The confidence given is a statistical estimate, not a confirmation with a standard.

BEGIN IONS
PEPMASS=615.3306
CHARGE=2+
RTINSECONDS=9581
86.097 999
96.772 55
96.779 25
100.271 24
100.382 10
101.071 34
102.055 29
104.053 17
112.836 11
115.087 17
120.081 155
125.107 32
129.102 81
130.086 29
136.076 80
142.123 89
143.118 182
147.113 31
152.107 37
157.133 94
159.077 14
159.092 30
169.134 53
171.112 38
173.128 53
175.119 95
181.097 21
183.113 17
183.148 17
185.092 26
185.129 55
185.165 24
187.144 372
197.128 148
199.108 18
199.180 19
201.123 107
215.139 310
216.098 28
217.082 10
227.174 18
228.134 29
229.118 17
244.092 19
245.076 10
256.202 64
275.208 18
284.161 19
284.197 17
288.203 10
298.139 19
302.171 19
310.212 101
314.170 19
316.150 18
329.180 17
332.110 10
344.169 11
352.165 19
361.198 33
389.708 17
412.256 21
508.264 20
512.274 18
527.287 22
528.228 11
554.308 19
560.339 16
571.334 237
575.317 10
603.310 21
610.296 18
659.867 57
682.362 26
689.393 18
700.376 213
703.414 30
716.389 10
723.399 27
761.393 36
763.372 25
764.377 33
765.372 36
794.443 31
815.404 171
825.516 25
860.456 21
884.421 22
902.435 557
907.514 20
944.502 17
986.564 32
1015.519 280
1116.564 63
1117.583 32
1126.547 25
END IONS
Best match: LTISDEPIWR (confidence 0.99)
Mods: none
Theoretical neutral mass: 1228.6452 Da
Error: +1.2 ppm
Observed mass: 1228.647 Da
Peak identities:
86.097  imm(L/I)
102.055  imm(E)
159.092  imm(W)
173.128  int IS-CO
175.119  y1
183.113  int IS-H2O
187.144  a2
197.128  b2-H2O
201.123  int IS
215.139  b2
217.082  int DE-CO
245.076  int DE
284.161  int TIS-H2O
298.139  int ISD-H2O
302.171  int TIS
310.212  b3-H2O
316.150  int ISD
332.110  int SDE
344.169  y2-NH3
361.198  y2
508.264  y8++
512.274  b5-H2O
554.308  y4-NH3
571.334  y4
682.362  y5-H2O
700.376  y5
815.404  y6
884.421  y7-H2O
902.435  y7
1015.519  y8
1116.564  y9

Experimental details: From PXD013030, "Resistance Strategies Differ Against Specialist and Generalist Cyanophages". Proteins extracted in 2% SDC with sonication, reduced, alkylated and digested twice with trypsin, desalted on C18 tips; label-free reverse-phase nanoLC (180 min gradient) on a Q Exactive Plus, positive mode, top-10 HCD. Recorded for this sample: organism: Synechococcus; treatment: cyanophage infection. The proteins underwent trypsin digestion. The experiment used HCD for fragmentation.